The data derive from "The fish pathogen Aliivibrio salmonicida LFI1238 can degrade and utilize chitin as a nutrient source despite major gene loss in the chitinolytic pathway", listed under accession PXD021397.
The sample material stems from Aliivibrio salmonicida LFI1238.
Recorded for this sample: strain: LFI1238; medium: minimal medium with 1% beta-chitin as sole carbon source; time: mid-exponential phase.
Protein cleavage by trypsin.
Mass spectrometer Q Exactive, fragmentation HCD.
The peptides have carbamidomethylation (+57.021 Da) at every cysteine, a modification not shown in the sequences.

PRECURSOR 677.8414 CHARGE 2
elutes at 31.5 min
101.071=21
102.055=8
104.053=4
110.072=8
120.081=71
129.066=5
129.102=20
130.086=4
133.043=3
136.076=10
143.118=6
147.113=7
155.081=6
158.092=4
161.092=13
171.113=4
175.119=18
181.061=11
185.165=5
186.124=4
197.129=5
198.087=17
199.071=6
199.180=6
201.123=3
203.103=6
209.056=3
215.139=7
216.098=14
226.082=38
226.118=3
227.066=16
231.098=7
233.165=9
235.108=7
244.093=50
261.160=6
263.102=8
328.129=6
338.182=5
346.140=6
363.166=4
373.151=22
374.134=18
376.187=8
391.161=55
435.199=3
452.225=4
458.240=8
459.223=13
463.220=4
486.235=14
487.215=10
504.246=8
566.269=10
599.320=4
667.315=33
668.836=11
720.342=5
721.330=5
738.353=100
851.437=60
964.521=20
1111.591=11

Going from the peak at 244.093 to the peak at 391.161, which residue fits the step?
Observed 147.068, residue mass 147.068, matched to phenylalanine (F).

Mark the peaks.
175.119 y1 +R, 338.182 y2 +Y, 452.225 y3 +N, 566.269 y4 +N, 667.315 y5 +T, 738.353 y6 +A, 851.437 y7 +I, 964.521 y8 +L, 1111.591 y9 +F, 244.093 b2 +QD, 391.161 b3 +F, 504.246 b4 +L, 158.092 y1-17, 435.199 y3-17, 720.342 y6-18, 721.330 y6-17, 226.082 b2-18, 227.066 b2-17, 373.151 b3-18, 374.134 b3-17, 486.235 b4-18, 487.215 b4-17, 599.320 b5-18, 101.071 a1, 216.098 a2, 363.166 a3, 668.836 parent-18^2, 233.165 FL-28 internal, 235.108 DF-28 internal, 261.160 FL internal, 263.102 DF internal, 376.187 DFL internal, 120.081 F immonium, 136.076 Y immonium

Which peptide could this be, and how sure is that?
QDFLIATNNYR, 99%

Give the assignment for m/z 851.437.
That's y7 at m/z 851.437, in other words the last 7 residues (IATNNYR), charge 1+.